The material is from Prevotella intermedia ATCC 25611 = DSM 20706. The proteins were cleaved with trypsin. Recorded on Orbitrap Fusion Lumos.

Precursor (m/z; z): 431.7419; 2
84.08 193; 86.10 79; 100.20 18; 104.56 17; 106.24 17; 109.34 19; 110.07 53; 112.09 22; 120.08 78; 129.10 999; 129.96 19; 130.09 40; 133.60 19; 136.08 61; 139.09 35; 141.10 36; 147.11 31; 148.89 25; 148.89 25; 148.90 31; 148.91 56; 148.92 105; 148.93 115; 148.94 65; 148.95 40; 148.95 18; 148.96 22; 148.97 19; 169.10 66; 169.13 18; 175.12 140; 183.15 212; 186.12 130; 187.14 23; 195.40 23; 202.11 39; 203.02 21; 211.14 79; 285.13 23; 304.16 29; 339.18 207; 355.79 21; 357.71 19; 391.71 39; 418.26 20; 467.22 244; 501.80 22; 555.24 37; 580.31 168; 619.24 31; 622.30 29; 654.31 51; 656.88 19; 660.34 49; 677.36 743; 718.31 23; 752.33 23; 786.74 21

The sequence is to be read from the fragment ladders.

Charge 2+ and m/z 431.7419 put the neutral mass of the precursor at 861.469 Da.

y ladder from the C-terminus, baseline water + proton = 19.018:
y1 175.12: +156.10 = R
y2 304.16: +129.04 = E
y3 467.22: +163.06 = Y
y4 580.31: +113.09 = L/I
y5 677.36: +97.05 = P
Delta mass, final y ion to intact peptide (MH+): 185.12 = possibly G + K (order not shown)

That gives [185.12 Da]PLYER; these steps do not settle the rest. Leu and Ile weigh the same, so both are written L.

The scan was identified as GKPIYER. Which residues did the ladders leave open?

- GK: calculated 185.116, observed 185.12
Its calculated mass is 861.471 Da, and the precursor gives 861.469.

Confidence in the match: 0.99
Peak assignments:
K-NH3 immonium: 84.08
L/I immonium: 86.10
R-NH3 immonium: 112.09
Y immonium: 136.08
b2-NH3: 169.10
y1: 175.12
b2: 186.12
y2: 304.16
y5²⁺: 339.18
y3: 467.22
y4: 580.31
y5-NH3: 660.34
y5: 677.36